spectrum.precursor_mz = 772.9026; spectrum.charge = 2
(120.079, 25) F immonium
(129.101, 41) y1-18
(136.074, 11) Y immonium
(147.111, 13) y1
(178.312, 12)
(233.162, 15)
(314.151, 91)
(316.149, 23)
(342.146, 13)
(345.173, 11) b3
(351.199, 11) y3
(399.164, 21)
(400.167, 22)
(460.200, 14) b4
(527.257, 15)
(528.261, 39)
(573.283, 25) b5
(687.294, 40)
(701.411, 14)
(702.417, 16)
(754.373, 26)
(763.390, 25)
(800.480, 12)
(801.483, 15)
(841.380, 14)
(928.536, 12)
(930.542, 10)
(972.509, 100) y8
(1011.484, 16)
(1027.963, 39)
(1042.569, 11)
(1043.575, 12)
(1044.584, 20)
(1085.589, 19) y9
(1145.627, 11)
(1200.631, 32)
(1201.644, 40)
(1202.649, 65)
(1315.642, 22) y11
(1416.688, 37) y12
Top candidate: KTDDIPFYTIGFK (very strong, 99%)
Modifications: none; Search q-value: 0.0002; Order taken from the database: P6-I10, G11-F12

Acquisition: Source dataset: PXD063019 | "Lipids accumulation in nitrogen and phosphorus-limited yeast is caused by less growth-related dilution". Species listed for the study: Yarrowia lipolytica and Rhodotorula toruloides. Conditions of this sample: strain: IFO0880; material: cells; method: label-free data-dependent acquisition, Orbitrap Fusion Lumos. The digestion used trypsin. Fragmentation was carried out by HCD.